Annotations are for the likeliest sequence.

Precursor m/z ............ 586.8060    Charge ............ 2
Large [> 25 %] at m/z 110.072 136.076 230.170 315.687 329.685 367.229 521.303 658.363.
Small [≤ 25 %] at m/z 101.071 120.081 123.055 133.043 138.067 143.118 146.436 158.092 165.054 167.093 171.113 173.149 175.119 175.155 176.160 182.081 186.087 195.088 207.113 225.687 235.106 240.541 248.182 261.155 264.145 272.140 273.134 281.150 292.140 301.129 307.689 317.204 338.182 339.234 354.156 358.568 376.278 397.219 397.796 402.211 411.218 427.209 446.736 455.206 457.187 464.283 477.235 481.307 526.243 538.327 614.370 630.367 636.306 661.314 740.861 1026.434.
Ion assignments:
- y1, 182.08
- y2, 281.15
- b1, 367.23
- b2, 464.28
- b3, 521.30
- b4, 658.36
- b4++, 329.69
- b5++, 411.22
- b6++, 446.74
- b5-H2O++, 402.21
- a1, 339.23
- a4, 630.37
- int. AV-CO, 143.12
- int. GH-CO, 167.09
- int. AV, 171.11
- int. GH, 195.09
- int. YA-CO, 207.11
- int. YA, 235.11
- int. HY-CO, 273.13
- int. PGH, 292.14
- int. HY, 301.13
- int. PGHY, 455.21
- int. PGHYA, 526.24
- imm. H, 110.07
- imm. Y, 136.08
- intact tag, 230.17
Potential peptides:
- (+229.16)-HPGHYAVY	98%
Monoisotopic mass: 1171.5977 Da; Mass error: -0.2 ppm; Intensity explained: 74%; Backbone bonds with an ion: 7 of 7; Protein: Cyclin-G-associated kinase (GAK, O14976); Protein's organism: Homo sapiens; Specificity: one end was not made by the enzyme

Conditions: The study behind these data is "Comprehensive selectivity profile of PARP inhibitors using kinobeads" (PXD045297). Taxonomy: Homo sapiens. Kinobeads competition pull-down with PARP inhibitors (olaparib, talazoparib, niraparib) in a lysate mix of human cell lines and placenta, in a 9-point dose-response with TMT quantification. The aim is to find kinase off-targets of each inhibitor. Experimental condition: material: lysate mix of HEK293, K-562, HepG2 cells and placenta; method: kinobeads pull-down, TMT labelled. Proteins were proteolysed with trypsin.